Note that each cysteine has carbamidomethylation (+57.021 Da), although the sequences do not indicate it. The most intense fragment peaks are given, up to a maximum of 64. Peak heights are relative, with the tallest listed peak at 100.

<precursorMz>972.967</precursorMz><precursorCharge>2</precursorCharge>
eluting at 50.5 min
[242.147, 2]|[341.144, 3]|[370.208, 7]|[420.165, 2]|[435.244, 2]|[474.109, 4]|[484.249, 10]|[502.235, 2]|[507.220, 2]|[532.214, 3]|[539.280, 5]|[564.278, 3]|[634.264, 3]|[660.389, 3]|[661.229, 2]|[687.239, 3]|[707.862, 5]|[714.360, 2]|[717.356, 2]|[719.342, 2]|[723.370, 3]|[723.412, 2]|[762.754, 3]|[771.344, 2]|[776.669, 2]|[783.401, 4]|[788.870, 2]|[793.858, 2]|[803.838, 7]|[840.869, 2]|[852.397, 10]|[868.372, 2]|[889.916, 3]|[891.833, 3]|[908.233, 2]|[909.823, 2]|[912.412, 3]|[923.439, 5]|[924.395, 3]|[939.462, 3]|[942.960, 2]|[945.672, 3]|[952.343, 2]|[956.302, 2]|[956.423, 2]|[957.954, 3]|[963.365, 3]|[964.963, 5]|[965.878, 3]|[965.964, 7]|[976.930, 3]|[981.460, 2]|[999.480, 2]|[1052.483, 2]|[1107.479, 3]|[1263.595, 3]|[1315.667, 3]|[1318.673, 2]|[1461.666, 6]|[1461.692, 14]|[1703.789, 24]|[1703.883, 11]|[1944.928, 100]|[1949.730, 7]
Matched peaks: 539.280 [y4]; 723.412 [y6 +AL]; 999.480 [y8 +M[Oxidation]E]; 1263.595 [y10 +TY]; 1461.692 [y12 +PT]; 1703.789 [y14 +QN]; 852.397 [y14²⁺]; 242.147 [b2 +LQ]; 370.208 [b3 +Q]; 484.249 [b4 +N]; 783.401 [b7 +PTT]; 981.460 [y8-H2O]; 564.278 [b5-NH3]; 1944.928 [prec]
Putative peptide: LQQNPTTYM[Oxidation]EALQTYK
Confidence in the match: firm
Modifications: oxidation on M9; Molecular formula: C85H133N21O29S; Theoretical neutral mass: 1943.9299 Da; Intensity explained: 54%; Backbone bonds with an ion: 8 of 15; Order taken from the database: L1-Q2, P5-T6, M9-E10, A11-L12, Q13-K16

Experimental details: Proteolysis: trypsin. The data come from timsTOF Pro.